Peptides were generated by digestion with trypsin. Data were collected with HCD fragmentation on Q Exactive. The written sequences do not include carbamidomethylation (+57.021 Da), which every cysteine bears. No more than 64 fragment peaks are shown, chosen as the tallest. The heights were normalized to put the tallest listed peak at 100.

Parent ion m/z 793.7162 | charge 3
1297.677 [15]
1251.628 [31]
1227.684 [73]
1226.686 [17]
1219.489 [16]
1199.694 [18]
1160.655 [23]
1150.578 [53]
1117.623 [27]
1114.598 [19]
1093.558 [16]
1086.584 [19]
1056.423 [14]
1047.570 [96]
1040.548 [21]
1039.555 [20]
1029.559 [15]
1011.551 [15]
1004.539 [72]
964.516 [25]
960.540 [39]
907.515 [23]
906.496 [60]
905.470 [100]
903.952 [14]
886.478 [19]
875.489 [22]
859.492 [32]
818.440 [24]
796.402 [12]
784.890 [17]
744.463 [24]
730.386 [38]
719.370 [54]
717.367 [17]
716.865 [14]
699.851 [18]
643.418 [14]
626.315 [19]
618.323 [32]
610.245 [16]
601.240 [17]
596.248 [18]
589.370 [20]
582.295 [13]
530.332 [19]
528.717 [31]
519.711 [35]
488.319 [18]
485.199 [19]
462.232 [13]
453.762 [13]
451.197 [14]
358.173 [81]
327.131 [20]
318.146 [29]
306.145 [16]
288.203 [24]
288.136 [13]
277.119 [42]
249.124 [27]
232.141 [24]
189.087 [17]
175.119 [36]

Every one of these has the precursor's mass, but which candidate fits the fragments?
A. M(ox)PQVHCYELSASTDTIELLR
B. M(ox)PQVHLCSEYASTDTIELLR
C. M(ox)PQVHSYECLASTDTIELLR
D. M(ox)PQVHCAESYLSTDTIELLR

Chosen: D (M(ox)PQVHCAESYLSTDTIELLR). Matched b and y fragment ions: 8 for A, 8 for B, 8 for C and 14 for D.

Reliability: 0.99
Annotated peaks: y1 175.12 | y2 288.20 | b8++ 485.20 | b9-H2O++ 519.71 | b9++ 528.72 | y4 530.33 | b10-H2O++ 601.24 | b10++ 610.25 | y5 643.42 | y6 744.46 | y7 859.49 | y8 960.54 | y9-H2O 1029.56 | y9 1047.57 | b9 1056.42 | y10 1160.66 | b10 1219.49